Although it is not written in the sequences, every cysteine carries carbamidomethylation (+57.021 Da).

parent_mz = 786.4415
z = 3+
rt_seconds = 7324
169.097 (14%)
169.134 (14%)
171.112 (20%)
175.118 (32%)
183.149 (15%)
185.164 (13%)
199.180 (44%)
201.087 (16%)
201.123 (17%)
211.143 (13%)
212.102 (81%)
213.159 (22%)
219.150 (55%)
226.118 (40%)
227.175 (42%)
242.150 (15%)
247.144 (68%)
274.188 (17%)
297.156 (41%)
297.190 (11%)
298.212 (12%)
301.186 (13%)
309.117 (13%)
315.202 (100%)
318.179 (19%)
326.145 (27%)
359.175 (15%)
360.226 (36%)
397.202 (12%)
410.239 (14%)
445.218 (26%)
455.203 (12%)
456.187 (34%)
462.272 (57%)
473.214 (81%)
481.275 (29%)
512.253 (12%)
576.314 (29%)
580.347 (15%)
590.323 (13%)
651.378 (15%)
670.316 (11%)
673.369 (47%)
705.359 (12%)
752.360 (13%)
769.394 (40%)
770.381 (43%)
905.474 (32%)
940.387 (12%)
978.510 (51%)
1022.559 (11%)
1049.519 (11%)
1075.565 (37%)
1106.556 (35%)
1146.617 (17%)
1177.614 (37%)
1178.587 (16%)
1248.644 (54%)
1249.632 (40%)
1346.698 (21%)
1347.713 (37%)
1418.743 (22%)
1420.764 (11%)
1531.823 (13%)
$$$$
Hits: {"FVIVAPQALAVAAGAPQLQHAER": 0.99}
Modifications: none
Formula: C107H173N31O29
Precursor mass error: +0.5 ppm
Intensity explained: 36%
Cleavages seen: 11 of 22
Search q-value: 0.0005
Neutral mass: 2356.303 Da
Matched peaks:
ion	m/z
y1	175.118
a2	219.150
int GAP	226.118
int AVA	242.150
b2	247.144
int APQ	297.156
b3	360.226
int PQAL	410.239
int PQALA	481.275
y4	512.253
int PQALAV	580.347
y18-H2O 2+	905.474
y8	978.510
y10	1106.556
y11	1177.614
y12	1248.644
y13	1347.713
y14	1418.743
y15	1531.823

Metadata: The sample is from Cupriavidus metallidurans CH34. Proteins were subjected to digestion with trypsin. Fragmentation was carried out by HCD, with Orbitrap Exploris 480 as the instrument.